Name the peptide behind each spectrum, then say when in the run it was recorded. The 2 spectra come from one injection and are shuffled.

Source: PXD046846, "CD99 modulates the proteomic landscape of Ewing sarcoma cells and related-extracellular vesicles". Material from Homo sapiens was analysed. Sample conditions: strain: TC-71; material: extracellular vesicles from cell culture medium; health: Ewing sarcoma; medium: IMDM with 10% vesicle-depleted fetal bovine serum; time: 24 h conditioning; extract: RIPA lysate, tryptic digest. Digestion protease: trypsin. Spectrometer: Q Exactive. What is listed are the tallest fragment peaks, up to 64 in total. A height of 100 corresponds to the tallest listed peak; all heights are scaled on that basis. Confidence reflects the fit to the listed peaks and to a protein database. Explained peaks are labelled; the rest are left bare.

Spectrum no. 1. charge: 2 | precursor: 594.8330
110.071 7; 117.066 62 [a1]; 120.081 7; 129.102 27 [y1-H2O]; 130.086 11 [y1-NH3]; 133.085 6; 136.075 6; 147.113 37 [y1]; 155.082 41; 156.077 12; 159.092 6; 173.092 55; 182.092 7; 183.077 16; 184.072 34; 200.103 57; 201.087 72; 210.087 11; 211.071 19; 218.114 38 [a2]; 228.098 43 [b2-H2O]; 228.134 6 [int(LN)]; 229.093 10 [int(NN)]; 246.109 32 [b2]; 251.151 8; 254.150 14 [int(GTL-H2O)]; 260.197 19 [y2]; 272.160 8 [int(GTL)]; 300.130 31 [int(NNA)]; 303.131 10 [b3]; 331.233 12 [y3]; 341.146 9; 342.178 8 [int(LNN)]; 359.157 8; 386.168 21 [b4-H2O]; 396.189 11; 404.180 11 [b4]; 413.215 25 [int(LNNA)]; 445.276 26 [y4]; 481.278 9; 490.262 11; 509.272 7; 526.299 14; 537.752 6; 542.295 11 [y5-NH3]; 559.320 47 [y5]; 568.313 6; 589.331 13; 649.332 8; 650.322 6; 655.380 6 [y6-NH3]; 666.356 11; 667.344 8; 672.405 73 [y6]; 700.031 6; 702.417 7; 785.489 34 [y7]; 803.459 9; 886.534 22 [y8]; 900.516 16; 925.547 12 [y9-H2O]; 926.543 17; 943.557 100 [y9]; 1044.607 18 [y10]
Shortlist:
* [+57.0215]-STGTLLNNAIK | 85%
Recorded at 24.5 min

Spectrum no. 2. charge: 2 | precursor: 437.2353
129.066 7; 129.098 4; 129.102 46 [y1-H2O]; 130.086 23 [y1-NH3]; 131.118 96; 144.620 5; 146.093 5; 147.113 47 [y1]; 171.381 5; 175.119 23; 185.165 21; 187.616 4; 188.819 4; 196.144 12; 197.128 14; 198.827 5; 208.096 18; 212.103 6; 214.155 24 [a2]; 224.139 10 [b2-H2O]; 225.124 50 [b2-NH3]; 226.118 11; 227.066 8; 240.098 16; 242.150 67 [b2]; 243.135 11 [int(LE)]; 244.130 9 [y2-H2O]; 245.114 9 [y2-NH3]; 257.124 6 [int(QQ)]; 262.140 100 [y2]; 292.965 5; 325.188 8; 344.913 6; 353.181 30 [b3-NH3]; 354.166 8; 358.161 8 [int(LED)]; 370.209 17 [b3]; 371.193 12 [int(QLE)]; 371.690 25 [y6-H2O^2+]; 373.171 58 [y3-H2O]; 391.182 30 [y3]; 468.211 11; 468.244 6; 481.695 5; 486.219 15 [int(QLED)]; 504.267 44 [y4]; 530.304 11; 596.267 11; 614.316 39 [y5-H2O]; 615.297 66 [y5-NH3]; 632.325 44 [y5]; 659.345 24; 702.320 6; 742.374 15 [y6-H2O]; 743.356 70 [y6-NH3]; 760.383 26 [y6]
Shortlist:
* LQQLEDK | 99%
Recorded at 8.4 min